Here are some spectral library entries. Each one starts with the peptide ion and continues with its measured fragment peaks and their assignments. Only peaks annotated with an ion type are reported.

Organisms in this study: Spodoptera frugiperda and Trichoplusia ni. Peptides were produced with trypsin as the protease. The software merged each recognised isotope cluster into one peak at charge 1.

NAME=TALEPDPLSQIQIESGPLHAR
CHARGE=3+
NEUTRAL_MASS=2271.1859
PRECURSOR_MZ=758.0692
m/e;RA [%];annotation
145.097;52;a2
157.134;20;AL-CO internal
173.092;100;b2
175.119;20;y1
183.149;21;PL-CO internal
185.092;10;PD-CO internal
185.129;24;AL internal
201.124;7;LS internal
211.144;15;PL internal
213.087;31;PD internal
215.139;17;LE-CO internal
216.098;12;SQ internal
242.150;7;QI internal
243.134;30;LE internal
246.156;16;y2
268.166;6;b3-H2O
286.176;45;b3
298.176;13;PLS internal
310.141;14;PDP internal
326.169;6;DPL internal
329.181;7;LSQ internal
383.215;13;y3
387.224;7;a4
415.219;13;b4
423.225;12;PDPL internal
426.235;17;PLSQ internal
539.321;10;PLSQI internal
593.355;16;y5
650.373;22;y6
737.405;45;y7
866.448;51;y8
979.533;42;y9
1090.569;13;y10-NH3
1107.590;59;y10
1220.675;36;y11
1348.732;14;y12
1435.765;35;y13
1627.882;12;y15-H2O
1645.901;60;y15
1857.977;26;y17
//
How sure: 99%

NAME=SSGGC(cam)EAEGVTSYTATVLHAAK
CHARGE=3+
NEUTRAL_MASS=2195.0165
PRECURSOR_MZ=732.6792
m/e;RA [%];annotation
110.072;29;Imm-H
129.103;33;y1-H2O
130.087;15;y1-NH3
133.043;20;Imm-C(cam)
136.076;100;Imm-Y
147.077;28;a2
147.113;28;y1
155.082;8;TA-H2O internal
157.061;16;b2-H2O
173.093;10;TA internal
175.072;20;b2
187.072;14;EG internal
201.087;12;EA internal
201.124;9;y2-NH3
209.104;15;HA internal
214.083;14;b3-H2O
218.060;7;GC(cam) internal
218.150;10;y2
258.110;10;AEG internal
275.081;11;GGC(cam) internal
289.115;8;b4
289.187;16;y3
290.081;12;C(cam)E internal
322.188;7;LHA internal
361.117;11;C(cam)EA internal
426.247;40;y4
522.307;11;y5-NH3
539.332;30;y5
638.399;15;y6
739.448;36;y7
810.486;33;y8
911.534;50;y9
1074.602;22;y10
1161.630;22;y11
1262.678;43;y12
1418.775;8;y14
//
How sure: 99%

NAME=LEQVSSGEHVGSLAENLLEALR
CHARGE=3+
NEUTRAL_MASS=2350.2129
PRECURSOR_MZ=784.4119
m/e;RA [%];annotation
110.071;34;Imm-H
175.119;36;y1
200.139;32;QV-CO internal
209.140;9;HV-CO internal
215.139;100;a2
228.134;15;QV internal
237.134;11;HV internal
240.098;18;EQ-H2O internal
243.134;67;b2
258.108;18;EQ internal
288.202;7;y2
314.168;6;LAE internal
324.129;10;GEH internal
359.239;30;y3
371.192;59;b3
411.161;8;SGEH internal
470.263;9;b4
488.282;32;y4
601.366;45;y5
714.452;15;y6
828.493;29;y7
957.534;25;y8
1028.572;35;y9
1141.657;13;y10
1228.687;16;y11
1268.690;6;y12-NH3
1285.709;97;y12
1384.777;32;y13
1521.836;30;y14
1794.928;11;y17
1863.951;8;b18
1881.962;43;y18
1963.010;7;y19-H2O
1981.030;21;y19
2092.059;27;y20-NH3
//
How sure: 99%

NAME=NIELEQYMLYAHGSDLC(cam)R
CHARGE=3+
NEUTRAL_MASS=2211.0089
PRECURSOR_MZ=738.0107
m/e;RA [%];annotation
110.071;23;Imm-H
133.043;11;Imm-C(cam)
136.076;34;Imm-Y
175.119;26;y1
200.139;100;a2
201.123;30;DL-CO internal
211.108;11;b2-NH3
215.139;21;IE-CO internal
225.124;8;IE-H2O internal
228.134;40;b2
229.118;13;DL internal
240.098;9;EQ-H2O internal
243.134;20;IE internal
258.109;10;EQ internal
267.116;7;YM-CO internal
295.110;7;YM internal
357.177;16;b3
448.234;18;y3
707.314;31;y6
915.408;30;y8
1078.477;44;y9
1191.559;27;y10
1322.597;17;y11
1485.659;12;y12
//
How sure: 99%

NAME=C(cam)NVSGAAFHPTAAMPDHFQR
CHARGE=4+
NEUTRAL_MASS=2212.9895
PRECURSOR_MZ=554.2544
m/e;RA [%];annotation
110.072;100;Imm-H
120.081;37;Imm-F
133.043;44;a1
145.061;8;SG internal
171.113;14;PT-CO internal
175.119;26;y1
181.097;9;PT-H2O internal
199.108;9;PT internal
216.098;12;SGA internal
235.120;17;HP internal
244.129;7;VSG internal
257.139;12;FH-CO internal
258.054;26;b2-NH3
275.081;58;b2
285.134;13;FH internal
287.135;9;SGAA internal
303.178;9;y2
341.182;18;PTAA internal
356.172;7;AFH internal
374.149;13;b3
450.247;20;y3
587.305;86;y4
702.328;20;y5
781.374;12;y6-H2O
799.384;99;y6
930.424;15;y7
1001.460;8;y8
1072.496;14;y9
1173.548;7;y10
1270.599;46;y11
//
How sure: 99%

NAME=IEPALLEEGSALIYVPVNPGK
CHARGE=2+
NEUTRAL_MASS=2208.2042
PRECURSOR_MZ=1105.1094
m/e;RA [%];annotation
129.102;5;y1-H2O
136.076;4;Imm-Y
141.102;13;PA-CO internal
147.113;8;y1
169.097;54;PA internal
169.133;6;VP-CO internal
186.124;8;y2-H2O
197.128;10;VP internal
199.180;5;LL-CO internal
204.134;13;y2
212.103;3;NP internal
215.139;10;a2
227.175;7;LL internal
243.135;20;b2
282.180;71;PAL internal
298.138;4;EPA internal
298.210;6;ALL internal
301.187;97;y3
311.170;41;PVN internal
340.186;7;b3
356.218;5;LLE internal
393.213;13;b4-H2O
395.265;19;PALL internal
397.219;4;y4-H2O
398.203;13;y4-NH3
410.240;4;VPVN internal
411.224;16;b4
415.230;31;y4
496.314;7;a5
506.299;7;b5-H2O
524.309;24;b5
594.326;10;y6-NH3
611.351;100;y6
637.394;5;b6
653.350;10;PALLEE internal
710.422;13;y7
766.434;3;b7
873.482;11;y8
986.566;6;y9
1099.649;5;y10
1314.740;6;y13
1443.782;4;y14
1572.828;4;y15
//
How sure: 99%